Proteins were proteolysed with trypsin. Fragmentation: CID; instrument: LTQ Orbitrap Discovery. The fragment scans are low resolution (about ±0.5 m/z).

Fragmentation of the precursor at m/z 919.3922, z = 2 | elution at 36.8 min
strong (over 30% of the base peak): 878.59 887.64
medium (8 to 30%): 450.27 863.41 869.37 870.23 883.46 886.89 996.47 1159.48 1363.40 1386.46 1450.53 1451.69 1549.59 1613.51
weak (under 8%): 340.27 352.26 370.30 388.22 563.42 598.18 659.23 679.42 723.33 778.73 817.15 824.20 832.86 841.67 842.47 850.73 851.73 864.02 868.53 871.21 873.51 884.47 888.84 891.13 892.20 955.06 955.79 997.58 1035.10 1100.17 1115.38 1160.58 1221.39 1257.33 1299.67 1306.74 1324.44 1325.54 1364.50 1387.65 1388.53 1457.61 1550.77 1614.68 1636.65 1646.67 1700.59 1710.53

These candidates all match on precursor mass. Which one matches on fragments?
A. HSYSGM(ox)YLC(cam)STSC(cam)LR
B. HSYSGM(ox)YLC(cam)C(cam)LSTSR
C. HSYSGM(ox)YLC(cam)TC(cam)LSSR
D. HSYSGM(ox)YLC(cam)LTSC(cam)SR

Which one? B, HSYSGM(ox)YLC(cam)C(cam)LSTSR.

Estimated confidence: 0.99
Ion assignments:
450.27 y4
563.42 y5
723.33 y6
883.46 y7
996.47 y8
1159.48 y9
1363.40 y11
1450.53 y12
1613.51 y13
1700.59 y14
388.22 b3
679.42 b6
1115.38 b9
370.30 b3-18
824.20 b7-18
1257.33 b10-18
1457.61 b12-18
884.47 y7 M+1
997.58 y8 M+1
1160.58 y9 M+1
1364.50 y11 M+1
1451.69 y12 M+1
1614.68 y13 M+1